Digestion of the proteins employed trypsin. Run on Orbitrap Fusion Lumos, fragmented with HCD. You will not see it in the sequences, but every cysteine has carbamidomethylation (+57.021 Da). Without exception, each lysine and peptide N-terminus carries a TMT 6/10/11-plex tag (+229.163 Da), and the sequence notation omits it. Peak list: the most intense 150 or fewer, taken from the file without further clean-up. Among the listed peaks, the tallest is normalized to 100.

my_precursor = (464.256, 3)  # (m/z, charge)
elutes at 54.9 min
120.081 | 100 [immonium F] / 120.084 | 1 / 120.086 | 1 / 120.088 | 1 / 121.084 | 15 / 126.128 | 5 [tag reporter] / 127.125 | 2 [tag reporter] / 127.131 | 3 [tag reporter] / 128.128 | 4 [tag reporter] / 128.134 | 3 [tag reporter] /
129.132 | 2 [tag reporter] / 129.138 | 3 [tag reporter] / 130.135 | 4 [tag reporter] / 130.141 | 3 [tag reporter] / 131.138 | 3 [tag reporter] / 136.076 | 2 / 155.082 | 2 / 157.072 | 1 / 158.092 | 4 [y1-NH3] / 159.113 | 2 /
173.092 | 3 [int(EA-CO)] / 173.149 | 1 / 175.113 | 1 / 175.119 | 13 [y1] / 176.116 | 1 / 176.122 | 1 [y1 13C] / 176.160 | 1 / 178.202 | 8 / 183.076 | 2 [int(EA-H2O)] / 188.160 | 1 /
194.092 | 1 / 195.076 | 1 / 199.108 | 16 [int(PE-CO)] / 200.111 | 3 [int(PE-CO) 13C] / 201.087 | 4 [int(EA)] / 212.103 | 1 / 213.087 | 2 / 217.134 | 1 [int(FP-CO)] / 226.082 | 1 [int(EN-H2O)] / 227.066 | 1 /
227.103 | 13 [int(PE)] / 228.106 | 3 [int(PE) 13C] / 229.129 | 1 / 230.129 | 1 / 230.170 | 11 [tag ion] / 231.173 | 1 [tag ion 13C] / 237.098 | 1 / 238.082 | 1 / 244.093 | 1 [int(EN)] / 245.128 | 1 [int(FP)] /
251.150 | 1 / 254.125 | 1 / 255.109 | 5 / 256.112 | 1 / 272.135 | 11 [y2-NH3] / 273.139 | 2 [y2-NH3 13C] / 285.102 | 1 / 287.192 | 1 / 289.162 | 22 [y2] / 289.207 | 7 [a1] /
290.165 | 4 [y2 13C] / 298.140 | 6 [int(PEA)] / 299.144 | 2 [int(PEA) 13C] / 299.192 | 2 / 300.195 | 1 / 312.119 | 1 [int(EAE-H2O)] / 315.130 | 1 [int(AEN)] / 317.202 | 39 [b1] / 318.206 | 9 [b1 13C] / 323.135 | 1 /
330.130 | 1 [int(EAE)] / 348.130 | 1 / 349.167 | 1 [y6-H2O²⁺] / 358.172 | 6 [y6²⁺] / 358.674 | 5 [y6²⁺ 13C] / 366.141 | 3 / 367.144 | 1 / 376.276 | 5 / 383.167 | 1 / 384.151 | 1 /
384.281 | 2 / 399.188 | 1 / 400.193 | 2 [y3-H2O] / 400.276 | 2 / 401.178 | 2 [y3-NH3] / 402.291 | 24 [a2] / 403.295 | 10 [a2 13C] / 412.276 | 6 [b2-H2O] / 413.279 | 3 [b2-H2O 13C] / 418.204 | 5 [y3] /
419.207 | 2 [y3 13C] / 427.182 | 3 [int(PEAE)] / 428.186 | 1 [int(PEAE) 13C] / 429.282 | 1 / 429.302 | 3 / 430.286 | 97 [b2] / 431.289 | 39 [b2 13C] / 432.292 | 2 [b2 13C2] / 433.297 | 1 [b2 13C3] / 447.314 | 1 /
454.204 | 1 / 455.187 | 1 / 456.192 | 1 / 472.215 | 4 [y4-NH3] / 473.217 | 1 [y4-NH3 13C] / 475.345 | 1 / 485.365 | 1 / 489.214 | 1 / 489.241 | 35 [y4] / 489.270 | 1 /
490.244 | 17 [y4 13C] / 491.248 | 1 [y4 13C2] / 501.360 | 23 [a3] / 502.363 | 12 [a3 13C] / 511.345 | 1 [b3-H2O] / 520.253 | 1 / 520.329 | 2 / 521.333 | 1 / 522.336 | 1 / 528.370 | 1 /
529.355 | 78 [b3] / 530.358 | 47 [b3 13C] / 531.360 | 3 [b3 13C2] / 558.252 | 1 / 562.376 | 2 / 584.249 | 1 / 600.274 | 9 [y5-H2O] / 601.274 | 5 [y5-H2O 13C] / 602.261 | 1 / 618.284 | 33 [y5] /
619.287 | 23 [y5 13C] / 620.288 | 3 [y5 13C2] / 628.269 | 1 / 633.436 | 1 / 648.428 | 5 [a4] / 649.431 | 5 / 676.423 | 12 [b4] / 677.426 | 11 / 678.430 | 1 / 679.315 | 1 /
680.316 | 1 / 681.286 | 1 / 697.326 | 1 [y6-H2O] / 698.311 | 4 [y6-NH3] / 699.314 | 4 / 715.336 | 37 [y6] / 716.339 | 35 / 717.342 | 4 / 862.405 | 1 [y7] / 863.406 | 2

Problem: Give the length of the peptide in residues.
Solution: Number of residues: 10.

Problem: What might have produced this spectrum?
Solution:
  SLVFPEAENR - firm

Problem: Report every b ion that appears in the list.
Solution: b1, b2, b3 and b4.

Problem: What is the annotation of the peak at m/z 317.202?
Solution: The signal at m/z 317.202 corresponds to b1, namely the first residue (S), charge 1+.